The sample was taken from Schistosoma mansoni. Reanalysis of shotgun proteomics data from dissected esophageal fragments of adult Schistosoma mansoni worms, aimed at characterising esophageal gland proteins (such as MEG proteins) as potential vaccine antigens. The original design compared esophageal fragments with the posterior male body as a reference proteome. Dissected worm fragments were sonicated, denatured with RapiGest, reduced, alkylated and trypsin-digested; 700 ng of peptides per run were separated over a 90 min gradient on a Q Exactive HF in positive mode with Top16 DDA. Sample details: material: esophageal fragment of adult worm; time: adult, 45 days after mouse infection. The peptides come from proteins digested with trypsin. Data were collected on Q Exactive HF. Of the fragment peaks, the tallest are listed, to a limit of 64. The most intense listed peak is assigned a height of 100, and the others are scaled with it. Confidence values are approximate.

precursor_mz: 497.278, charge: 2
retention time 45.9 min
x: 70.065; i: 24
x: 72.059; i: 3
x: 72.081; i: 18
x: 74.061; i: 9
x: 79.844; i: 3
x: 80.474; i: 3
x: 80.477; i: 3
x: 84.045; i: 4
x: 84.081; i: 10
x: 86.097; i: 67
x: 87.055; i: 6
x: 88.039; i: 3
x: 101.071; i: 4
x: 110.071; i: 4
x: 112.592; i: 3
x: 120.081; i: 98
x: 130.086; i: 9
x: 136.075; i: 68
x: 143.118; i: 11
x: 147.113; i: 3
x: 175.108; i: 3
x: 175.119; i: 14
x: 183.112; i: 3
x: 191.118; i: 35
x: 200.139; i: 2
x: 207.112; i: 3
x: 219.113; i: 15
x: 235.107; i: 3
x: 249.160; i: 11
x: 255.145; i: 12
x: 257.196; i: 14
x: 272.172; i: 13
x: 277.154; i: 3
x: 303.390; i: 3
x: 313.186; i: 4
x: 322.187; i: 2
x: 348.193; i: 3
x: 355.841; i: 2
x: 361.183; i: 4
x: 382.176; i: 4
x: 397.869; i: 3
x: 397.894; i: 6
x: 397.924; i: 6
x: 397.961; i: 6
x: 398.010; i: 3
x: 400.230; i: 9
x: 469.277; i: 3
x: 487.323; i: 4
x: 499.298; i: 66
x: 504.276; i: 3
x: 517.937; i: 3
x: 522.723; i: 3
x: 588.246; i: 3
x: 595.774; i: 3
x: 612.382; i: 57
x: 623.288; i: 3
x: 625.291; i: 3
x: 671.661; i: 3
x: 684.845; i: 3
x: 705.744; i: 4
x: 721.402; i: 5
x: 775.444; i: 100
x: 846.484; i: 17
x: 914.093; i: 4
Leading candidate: FAYLVQPR, 0.99
PTMs: none; Elemental formula: C48H72N12O11; Bonds covered: 7 of 7; Precursor neutral mass: 992.541 Da; Residues the ladder does not order: none
Assigned peaks:
x: 70.065; i: 24; annotation: P immonium
x: 72.059; i: 3; annotation: ?
x: 72.081; i: 18; annotation: V immonium
x: 74.061; i: 9; annotation: ?
x: 79.844; i: 3; annotation: ?
x: 80.474; i: 3; annotation: ?
x: 80.477; i: 3; annotation: ?
x: 84.045; i: 4; annotation: Q-NH3 immonium
x: 84.081; i: 10; annotation: ?
x: 86.097; i: 67; annotation: L/I immonium
x: 87.055; i: 6; annotation: ?
x: 88.039; i: 3; annotation: ?
x: 101.071; i: 4; annotation: Q immonium
x: 110.071; i: 4; annotation: ?
x: 112.592; i: 3; annotation: ?
x: 120.081; i: 98; annotation: F immonium
x: 130.086; i: 9; annotation: ?
x: 136.075; i: 68; annotation: Y immonium
x: 143.118; i: 11; annotation: ?
x: 147.113; i: 3; annotation: ?
x: 175.108; i: 3; annotation: ?
x: 175.119; i: 14; annotation: y1
x: 183.112; i: 3; annotation: ?
x: 191.118; i: 35; annotation: a2
x: 200.139; i: 2; annotation: ?
x: 207.112; i: 3; annotation: int(AY-CO)
x: 219.113; i: 15; annotation: b2
x: 235.107; i: 3; annotation: int(AY)
x: 249.160; i: 11; annotation: int(YL-CO)
x: 255.145; i: 12; annotation: y2-NH3
x: 257.196; i: 14; annotation: ?
x: 272.172; i: 13; annotation: y2
x: 277.154; i: 3; annotation: int(YL)
x: 303.390; i: 3; annotation: ?
x: 313.186; i: 4; annotation: ?
x: 322.187; i: 2; annotation: ?
x: 348.193; i: 3; annotation: int(AYL)
x: 355.841; i: 2; annotation: ?
x: 361.183; i: 4; annotation: ?
x: 382.176; i: 4; annotation: b3
x: 397.869; i: 3; annotation: ?
x: 397.894; i: 6; annotation: ?
x: 397.924; i: 6; annotation: ?
x: 397.961; i: 6; annotation: ?
x: 398.010; i: 3; annotation: ?
x: 400.230; i: 9; annotation: y3
x: 469.277; i: 3; annotation: ?
x: 487.323; i: 4; annotation: ?
x: 499.298; i: 66; annotation: y4
x: 504.276; i: 3; annotation: ?
x: 517.937; i: 3; annotation: ?
x: 522.723; i: 3; annotation: ?
x: 588.246; i: 3; annotation: ?
x: 595.774; i: 3; annotation: ?
x: 612.382; i: 57; annotation: y5
x: 623.288; i: 3; annotation: ?
x: 625.291; i: 3; annotation: ?
x: 671.661; i: 3; annotation: ?
x: 684.845; i: 3; annotation: ?
x: 705.744; i: 4; annotation: ?
x: 721.402; i: 5; annotation: ?
x: 775.444; i: 100; annotation: y6
x: 846.484; i: 17; annotation: y7
x: 914.093; i: 4; annotation: ?